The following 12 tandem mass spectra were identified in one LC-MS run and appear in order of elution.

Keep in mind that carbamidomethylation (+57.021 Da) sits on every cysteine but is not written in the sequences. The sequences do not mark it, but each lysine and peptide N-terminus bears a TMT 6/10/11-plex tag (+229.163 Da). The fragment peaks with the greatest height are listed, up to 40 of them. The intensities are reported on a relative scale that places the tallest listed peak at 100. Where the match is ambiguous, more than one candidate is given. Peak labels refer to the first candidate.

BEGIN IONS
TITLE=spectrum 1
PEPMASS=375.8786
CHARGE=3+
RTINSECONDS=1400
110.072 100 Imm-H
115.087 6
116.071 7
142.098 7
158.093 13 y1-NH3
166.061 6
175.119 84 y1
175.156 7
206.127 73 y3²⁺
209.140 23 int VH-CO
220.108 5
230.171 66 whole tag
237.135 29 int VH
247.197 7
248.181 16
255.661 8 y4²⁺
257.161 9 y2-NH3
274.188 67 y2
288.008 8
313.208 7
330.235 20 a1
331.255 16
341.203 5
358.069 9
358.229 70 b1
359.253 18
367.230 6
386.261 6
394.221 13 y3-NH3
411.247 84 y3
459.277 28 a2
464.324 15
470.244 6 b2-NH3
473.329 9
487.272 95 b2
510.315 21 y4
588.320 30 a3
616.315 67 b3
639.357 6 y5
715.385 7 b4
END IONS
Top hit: QEEVHVR 0.99
Mods: only the fixed ones
Calculated monoisotopic mass: 1124.6141 Da
Share of listed intensity explained: 85%
Measured neutral mass: 1124.614 Da
Residues the ladder does not order: none

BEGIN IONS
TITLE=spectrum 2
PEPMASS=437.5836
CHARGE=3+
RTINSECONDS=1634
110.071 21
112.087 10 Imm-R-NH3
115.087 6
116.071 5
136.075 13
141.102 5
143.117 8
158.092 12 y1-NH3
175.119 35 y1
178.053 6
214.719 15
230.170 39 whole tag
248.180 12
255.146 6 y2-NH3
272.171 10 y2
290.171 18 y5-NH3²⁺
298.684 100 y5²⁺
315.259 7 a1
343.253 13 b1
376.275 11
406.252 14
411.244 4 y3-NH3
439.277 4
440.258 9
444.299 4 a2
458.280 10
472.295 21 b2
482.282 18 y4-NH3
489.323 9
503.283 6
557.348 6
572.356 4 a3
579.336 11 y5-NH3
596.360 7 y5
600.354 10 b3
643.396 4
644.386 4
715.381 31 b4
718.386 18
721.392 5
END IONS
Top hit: LEQDPARPR 0.99
Mods: only the fixed ones
Calculated monoisotopic mass: 1309.7305 Da
Share of listed intensity explained: 65%
Measured neutral mass: 1309.729 Da
Residues the ladder does not order: P5-R7

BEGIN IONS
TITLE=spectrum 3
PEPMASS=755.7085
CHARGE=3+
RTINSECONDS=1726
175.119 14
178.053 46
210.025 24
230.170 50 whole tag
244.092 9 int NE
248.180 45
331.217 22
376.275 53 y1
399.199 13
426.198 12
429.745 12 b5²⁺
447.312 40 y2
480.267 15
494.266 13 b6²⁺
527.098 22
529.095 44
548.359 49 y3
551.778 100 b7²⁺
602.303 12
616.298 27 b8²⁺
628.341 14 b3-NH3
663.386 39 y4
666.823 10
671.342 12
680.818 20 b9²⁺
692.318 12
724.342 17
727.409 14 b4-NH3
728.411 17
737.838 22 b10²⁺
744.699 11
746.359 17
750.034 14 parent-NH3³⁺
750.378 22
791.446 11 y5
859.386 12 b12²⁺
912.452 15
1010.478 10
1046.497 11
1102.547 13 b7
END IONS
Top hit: RQMVNEDEENQDTAK 0.99
Mods: only the fixed ones
Calculated monoisotopic mass: 2264.1109 Da
Share of listed intensity explained: 55%
Source protein: Nexilin (NEXN, Q0ZGT2)
Measured neutral mass: 2264.104 Da
Residues the ladder does not order: R1-N5

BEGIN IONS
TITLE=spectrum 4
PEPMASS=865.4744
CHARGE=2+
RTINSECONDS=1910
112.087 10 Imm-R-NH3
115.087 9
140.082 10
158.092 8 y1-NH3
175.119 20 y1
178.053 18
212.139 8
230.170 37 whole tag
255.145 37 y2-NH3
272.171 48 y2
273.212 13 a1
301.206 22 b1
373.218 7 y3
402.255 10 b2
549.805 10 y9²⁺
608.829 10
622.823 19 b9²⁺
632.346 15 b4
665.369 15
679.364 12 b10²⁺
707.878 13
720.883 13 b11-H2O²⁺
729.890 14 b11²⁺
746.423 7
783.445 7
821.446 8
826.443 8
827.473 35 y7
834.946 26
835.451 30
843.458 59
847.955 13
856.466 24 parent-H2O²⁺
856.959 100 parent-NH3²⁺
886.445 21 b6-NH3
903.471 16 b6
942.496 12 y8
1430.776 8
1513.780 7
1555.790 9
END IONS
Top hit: ATTERDVNQLTPR 0.99
Mods: only the fixed ones
Calculated monoisotopic mass: 1728.9322 Da
Share of listed intensity explained: 65%
Measured neutral mass: 1728.934 Da
Residues the ladder does not order: T3-E4, V7-Q9

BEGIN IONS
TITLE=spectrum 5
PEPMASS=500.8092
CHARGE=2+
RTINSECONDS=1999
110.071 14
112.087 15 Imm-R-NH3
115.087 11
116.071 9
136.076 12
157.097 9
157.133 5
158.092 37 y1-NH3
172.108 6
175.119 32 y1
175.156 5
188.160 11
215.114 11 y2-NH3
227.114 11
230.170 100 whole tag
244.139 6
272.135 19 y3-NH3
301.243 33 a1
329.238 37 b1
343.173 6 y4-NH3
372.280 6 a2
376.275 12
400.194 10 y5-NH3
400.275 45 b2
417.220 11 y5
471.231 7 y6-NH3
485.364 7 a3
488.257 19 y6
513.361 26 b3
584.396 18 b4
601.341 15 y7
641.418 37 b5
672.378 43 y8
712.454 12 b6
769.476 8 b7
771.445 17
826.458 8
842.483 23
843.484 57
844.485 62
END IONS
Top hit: VAIAGAGGR 0.99
Mods: only the fixed ones
Calculated monoisotopic mass: 999.6028 Da
Share of listed intensity explained: 67%
Measured neutral mass: 999.604 Da
Residues the ladder does not order: none

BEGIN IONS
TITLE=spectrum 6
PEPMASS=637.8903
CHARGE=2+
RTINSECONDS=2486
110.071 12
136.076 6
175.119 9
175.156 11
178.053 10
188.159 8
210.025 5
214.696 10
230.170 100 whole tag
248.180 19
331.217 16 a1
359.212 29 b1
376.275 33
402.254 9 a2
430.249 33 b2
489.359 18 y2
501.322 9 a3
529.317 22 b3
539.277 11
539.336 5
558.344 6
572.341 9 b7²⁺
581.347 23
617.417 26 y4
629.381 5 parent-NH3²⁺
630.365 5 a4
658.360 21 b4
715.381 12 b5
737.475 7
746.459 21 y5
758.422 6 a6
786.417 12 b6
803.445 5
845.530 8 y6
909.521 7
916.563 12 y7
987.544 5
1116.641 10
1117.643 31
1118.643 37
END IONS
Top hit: EAVEGAKL 0.99
Mods: only the fixed ones
Calculated monoisotopic mass: 1273.7647 Da
Share of listed intensity explained: 58%
Measured neutral mass: 1273.766 Da
Residues the ladder does not order: none

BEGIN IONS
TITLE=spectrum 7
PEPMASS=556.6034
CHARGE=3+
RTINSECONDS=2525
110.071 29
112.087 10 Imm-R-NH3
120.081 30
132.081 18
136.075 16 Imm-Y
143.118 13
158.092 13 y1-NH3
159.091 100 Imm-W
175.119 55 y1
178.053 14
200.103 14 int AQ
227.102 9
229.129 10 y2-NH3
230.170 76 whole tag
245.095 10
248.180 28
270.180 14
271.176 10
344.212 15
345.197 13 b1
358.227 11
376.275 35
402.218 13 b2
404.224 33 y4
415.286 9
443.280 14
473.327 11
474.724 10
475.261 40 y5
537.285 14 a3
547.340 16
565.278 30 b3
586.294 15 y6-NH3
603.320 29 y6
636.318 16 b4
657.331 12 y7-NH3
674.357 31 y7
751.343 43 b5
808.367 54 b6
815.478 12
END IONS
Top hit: DGYADGWAQAGTAR 0.99
Mods: only the fixed ones
Calculated monoisotopic mass: 1666.7902 Da
Share of listed intensity explained: 67%
Measured neutral mass: 1666.788 Da
Residues the ladder does not order: G11-A13

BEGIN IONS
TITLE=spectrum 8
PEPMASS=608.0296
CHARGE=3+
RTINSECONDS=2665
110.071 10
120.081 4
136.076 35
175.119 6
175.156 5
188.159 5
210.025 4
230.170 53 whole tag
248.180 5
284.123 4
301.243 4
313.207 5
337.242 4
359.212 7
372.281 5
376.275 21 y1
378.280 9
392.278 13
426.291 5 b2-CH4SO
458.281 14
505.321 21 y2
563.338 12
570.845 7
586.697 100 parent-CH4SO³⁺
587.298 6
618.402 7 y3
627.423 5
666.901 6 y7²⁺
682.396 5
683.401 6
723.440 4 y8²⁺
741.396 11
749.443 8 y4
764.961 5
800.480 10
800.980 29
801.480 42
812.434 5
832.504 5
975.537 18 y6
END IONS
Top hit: M[+15.9949]LKPEMIEK 0.99
Mods: oxidation on M1
Calculated monoisotopic mass: 1821.0712 Da
Share of listed intensity explained: 46%
Measured neutral mass: 1821.067 Da
Residues the ladder does not order: P4-E5

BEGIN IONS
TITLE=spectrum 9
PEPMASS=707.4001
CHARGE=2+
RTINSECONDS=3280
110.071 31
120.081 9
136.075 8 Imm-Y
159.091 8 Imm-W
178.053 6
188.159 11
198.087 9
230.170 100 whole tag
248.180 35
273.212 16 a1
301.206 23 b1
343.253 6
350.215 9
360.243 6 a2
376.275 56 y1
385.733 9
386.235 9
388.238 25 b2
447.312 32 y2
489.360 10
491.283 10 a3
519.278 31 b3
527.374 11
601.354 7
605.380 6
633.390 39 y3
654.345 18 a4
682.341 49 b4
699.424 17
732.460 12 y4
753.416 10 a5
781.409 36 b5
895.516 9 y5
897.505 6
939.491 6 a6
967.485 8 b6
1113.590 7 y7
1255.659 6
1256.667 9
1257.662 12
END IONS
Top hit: ASMYVWAK 0.99
Mods: only the fixed ones
Calculated monoisotopic mass: 1412.7892 Da
Share of listed intensity explained: 70%
Measured neutral mass: 1412.786 Da
Residues the ladder does not order: none

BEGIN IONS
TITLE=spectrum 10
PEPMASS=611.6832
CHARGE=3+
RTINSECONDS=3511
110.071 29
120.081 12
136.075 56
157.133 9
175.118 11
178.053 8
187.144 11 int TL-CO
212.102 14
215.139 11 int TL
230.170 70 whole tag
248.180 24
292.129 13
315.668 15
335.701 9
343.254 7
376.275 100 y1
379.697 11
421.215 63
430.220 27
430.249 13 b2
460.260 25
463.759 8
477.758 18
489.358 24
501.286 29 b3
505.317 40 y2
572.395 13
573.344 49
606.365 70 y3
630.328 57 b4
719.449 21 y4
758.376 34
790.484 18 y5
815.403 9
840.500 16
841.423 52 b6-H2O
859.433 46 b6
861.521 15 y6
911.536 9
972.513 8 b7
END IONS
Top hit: AEAEQTLAALTEK 0.99
Mods: only the fixed ones
Calculated monoisotopic mass: 1832.0297 Da
Share of listed intensity explained: 52%
Measured neutral mass: 1832.028 Da
Residues the ladder does not order: A1-E2, Q5-T6

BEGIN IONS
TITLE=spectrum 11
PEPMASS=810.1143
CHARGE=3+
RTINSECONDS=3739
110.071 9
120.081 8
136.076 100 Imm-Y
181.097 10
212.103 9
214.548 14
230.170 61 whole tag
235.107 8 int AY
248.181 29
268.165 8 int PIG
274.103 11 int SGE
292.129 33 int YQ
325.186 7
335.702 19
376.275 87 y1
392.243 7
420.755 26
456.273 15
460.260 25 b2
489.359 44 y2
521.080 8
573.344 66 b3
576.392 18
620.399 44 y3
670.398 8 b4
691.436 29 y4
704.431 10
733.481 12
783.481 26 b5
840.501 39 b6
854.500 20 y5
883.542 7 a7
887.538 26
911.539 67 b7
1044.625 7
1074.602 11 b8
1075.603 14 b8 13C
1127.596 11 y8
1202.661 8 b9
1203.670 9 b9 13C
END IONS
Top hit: TELPIGAYQVSGEYAMIK 0.99
Mods: only the fixed ones
Calculated monoisotopic mass: 2427.3125 Da
Share of listed intensity explained: 76%
Measured neutral mass: 2427.321 Da
Residues the ladder does not order: T1-E2, S11-E13

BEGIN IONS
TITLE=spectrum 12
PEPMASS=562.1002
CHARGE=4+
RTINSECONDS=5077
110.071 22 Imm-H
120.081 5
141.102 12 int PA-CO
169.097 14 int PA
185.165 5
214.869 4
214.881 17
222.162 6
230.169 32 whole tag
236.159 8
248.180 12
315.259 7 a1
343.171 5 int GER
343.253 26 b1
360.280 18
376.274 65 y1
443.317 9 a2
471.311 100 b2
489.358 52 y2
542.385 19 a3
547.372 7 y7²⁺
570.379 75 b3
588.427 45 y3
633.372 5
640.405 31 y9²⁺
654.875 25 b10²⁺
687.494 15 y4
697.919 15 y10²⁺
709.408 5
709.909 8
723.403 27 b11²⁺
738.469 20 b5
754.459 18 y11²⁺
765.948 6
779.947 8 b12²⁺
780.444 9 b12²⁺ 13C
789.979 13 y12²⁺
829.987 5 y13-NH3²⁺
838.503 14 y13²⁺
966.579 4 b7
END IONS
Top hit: LQVPALDGERHLVVIK 0.99
Mods: only the fixed ones
Calculated monoisotopic mass: 2244.3724 Da
Share of listed intensity explained: 88%
Measured neutral mass: 2244.372 Da
Residues the ladder does not order: G8-E9

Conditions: The sample was digested using trypsin.